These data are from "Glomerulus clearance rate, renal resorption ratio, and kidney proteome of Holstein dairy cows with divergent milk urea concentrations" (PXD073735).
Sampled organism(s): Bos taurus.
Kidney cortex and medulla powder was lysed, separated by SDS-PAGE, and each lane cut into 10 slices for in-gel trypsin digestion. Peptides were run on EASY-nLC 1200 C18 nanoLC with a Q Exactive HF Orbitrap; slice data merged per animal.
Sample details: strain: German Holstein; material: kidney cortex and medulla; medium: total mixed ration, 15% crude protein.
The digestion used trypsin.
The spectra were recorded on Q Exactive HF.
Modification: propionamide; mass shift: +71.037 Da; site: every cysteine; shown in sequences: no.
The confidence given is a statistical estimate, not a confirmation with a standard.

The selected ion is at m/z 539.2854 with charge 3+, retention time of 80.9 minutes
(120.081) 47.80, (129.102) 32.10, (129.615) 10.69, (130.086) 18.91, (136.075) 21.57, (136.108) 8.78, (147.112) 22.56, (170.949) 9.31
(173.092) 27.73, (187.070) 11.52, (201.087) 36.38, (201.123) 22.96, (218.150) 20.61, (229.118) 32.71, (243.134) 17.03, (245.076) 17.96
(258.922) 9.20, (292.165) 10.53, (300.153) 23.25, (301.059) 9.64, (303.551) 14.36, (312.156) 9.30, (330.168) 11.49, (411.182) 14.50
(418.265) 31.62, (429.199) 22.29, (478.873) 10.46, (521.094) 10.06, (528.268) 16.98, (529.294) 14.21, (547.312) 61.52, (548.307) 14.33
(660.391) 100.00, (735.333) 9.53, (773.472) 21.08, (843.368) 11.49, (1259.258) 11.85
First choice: AEVEVADELLESLAK
Confidence in the match: 0.99
Mods: none
Calculated mass: 1614.8352 Da
Error: -0.5 ppm
Share of listed intensity explained: 75%
Bonds covered: 10 of 14
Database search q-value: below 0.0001
Precursor neutral mass: 1614.834 Da
Residues the ladder does not order: A1-E2, A6-E8, S12-L13
Peak identities: 129.10: y(1)-H2O, 130.09: y(1)-NH3, 147.11: y(1), 173.09: a(2), 187.07: internal-AD, 201.09: b(2), 201.12: y(2)-NH3, 218.15: y(2), 229.12: internal-EV, 243.13: internal-EL, 245.08: internal-DE, 300.15: b(3), 312.16: internal-LES-H2O, 330.17: internal-LES, 411.18: b(4)-H2O, 418.27: y(4), 429.20: b(4), 528.27: b(5), 529.29: y(5)-H2O, 547.31: y(5), 660.39: y(6), 773.47: y(7), 843.37: b(8)